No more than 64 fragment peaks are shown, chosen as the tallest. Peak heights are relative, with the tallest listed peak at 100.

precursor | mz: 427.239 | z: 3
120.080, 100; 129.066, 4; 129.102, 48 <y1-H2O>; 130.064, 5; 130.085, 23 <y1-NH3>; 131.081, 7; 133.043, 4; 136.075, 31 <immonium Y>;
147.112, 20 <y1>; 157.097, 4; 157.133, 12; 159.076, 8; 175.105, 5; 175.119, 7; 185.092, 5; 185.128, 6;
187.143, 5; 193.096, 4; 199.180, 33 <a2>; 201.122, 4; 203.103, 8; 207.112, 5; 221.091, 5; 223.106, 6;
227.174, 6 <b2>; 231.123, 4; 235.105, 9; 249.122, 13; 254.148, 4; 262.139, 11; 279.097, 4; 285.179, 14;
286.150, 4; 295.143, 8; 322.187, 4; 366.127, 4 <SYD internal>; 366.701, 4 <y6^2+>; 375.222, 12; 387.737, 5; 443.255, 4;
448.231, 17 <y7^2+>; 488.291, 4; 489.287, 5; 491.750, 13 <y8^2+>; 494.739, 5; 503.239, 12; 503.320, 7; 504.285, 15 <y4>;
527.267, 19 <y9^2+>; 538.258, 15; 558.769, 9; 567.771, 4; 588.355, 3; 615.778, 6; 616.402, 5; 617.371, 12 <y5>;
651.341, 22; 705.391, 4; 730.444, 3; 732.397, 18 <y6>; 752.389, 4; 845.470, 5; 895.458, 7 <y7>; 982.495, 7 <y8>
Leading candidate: LIASYDLSNRK - secure
PTMs: none | Molecular formula: C56H94N16O18 | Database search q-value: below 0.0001 | Protein match: Uncharacterized protein ZK632.2 (ZK632.2, P34648) | Location: 93-103 | Species: Caenorhabditis elegans | Measured neutral mass: 1278.695 Da

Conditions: Organism: Caenorhabditis elegans. Conditions of this sample: material: embryos; treatment: heat stress (26 °C); extract: GFP-Trap immunoprecipitation. The protease used was trypsin. Recorded with HCD fragmentation (instrument: Orbitrap Exploris 480).